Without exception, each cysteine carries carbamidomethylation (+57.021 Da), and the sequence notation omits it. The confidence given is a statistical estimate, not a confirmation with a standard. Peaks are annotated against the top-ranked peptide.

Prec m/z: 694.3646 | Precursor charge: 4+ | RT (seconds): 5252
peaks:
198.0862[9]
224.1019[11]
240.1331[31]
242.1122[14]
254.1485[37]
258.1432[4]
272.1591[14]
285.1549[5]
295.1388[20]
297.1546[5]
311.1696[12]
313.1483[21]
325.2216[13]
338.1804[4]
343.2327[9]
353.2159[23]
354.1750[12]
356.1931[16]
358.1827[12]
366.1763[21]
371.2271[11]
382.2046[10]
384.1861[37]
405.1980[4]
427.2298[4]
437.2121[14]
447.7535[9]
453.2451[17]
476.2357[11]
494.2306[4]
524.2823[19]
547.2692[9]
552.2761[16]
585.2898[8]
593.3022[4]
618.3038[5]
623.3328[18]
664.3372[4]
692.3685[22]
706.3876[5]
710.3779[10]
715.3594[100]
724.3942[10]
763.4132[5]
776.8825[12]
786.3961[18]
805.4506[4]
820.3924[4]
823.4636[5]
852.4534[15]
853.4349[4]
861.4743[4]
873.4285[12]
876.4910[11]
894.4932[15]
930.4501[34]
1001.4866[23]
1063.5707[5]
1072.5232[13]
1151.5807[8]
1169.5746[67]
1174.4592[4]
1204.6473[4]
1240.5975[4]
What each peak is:
405.1980  y3 +EEK
476.2357  y4 +A
547.2692  y5 +A
618.3038  y6 +A
715.3594  y7 +P
358.1827  y7(2+)
786.3961  y8 +A
873.4285  y9 +S
930.4501  y10 +G
1001.4866  y11 +A
1072.5232  y12 +A
1169.5746  y13 +P
585.2898  y13(2+)
776.8825  y18(2+)
272.1591  b3 +LAS
371.2271  b4 +V
724.3942  b9
823.4636  b10 +V
894.4932  b11 +A
258.1432  y2-H2O
254.1485  b3-H2O
353.2159  b4-H2O
706.3876  b9-H2O
805.4506  b10-H2O
876.4910  b11-H2O
343.2327  a4
224.1019  internal PGS-H2O
240.1331  internal AAP
242.1122  internal PGS
285.1549  internal GGAV
297.1546  internal AAPG
311.1696  internal AAPA
313.1483  internal APGS
354.1750  internal PAGGA
384.1861  internal PGSAA
453.2451  internal PAGGAV
Plausible peptides: {"LASVPAGGAVAVSAAPGSAAPAAGSAPAAAEEK": "99%"}
Error: +1.7 ppm | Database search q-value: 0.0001 | Neutral mass: 2773.429 Da

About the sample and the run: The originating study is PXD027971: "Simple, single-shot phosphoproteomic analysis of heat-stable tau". Organisms in this study: Macaca mulatta and Rattus norvegicus. Conditions of this sample: material: dorsolateral prefrontal cortex; time: 7 years of age; age group: young; extract: heat-stable fraction, total lysate (unenriched). The digesting enzyme was trypsin. Measured on Q Exactive.